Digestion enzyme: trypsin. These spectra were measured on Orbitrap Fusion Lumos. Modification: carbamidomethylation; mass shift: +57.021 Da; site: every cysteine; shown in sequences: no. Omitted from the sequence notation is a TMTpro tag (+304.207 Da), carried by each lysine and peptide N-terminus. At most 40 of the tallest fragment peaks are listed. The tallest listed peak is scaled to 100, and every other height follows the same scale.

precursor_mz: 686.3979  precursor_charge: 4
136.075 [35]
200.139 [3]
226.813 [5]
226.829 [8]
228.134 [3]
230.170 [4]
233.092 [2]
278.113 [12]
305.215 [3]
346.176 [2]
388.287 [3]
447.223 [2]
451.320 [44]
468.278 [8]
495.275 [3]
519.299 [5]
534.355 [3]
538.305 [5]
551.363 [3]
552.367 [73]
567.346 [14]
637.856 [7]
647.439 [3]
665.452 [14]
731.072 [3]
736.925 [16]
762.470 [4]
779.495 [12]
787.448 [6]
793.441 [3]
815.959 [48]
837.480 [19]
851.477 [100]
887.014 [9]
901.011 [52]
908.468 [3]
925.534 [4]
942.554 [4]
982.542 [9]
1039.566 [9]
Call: YVPEDRPIVVTGAVYNLTK - very strong, 99%
Chemical formula: C114[13C]14H206N26[15N]4O35; Monoisotopic mass: 2741.5613 Da; Explained intensity: 87%; Bonds covered: 14 of 18
Annotated peaks:
* 451.320 = y1
* 552.367 = y2
* 665.452 = y3
* 779.495 = y4
* 942.554 = y5
* 468.278 = b1
* 567.346 = b2
* 793.441 = b4
* 908.468 = b5
* 637.856 = b8^2
* 736.925 = b10^2
* 787.448 = b11^2
* 815.959 = b12^2
* 851.477 = b13^2
* 901.011 = b14^2
* 982.542 = b15^2
* 1039.566 = b16^2
* 534.355 = y2-18
* 647.439 = y3-18
* 762.470 = y4-17
* 925.534 = y5-17
* 200.139 = int. NL-28
* 228.134 = int. NL
* 278.113 = int. YN
* 136.075 = immonium Y
* 305.215 = whole tag